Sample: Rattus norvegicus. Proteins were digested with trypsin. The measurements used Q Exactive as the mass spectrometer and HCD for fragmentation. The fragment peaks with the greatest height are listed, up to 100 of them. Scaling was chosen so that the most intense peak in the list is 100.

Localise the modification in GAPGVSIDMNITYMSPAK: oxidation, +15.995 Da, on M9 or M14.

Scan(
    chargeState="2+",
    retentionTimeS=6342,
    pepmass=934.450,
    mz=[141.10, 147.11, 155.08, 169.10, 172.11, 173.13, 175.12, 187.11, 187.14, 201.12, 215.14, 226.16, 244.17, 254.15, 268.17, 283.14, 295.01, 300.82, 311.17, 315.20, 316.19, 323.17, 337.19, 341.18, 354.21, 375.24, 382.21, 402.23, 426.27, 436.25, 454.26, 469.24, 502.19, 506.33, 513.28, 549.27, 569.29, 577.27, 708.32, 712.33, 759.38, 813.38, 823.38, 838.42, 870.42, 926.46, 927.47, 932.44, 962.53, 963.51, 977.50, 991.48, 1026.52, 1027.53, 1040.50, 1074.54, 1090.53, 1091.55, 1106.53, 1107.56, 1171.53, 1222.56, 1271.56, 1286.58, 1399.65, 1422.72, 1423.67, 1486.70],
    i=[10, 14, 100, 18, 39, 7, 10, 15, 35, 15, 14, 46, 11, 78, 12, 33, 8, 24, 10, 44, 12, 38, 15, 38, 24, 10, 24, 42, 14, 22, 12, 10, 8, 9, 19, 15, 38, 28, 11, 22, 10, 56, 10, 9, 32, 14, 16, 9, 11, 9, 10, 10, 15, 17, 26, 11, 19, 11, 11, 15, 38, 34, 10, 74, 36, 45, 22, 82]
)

The assignment to M14 agrees with y5 at 549.27, y6 at 712.33 and y9 at 1040.50, while the assignment to M9 does not. Modified at M14: GAPGVSIDMNITYM(+15.99)SPAK.

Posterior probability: 99%
Peak assignments: y1 at 147.11; y2-NH3 at 201.12; internal-PGV at 254.15; b4 at 283.14; y3 at 315.20; internal-PGVS at 341.18; a5 at 354.21; b5 at 382.21; y4 at 402.23; internal-PGVSI at 454.26; b6 at 469.24; y5 at 549.27; internal-PGVSID at 569.29; y10-H2O 2+ at 577.27; y6 at 712.33; y7 at 813.38; y16-CH4SO 2+ at 838.42; y16 2+ at 870.42; y8 at 926.46; y8 isotope at 927.47; y9 at 1040.50; y10 at 1171.53; y11 at 1286.58; y12 at 1399.65; y13 at 1486.70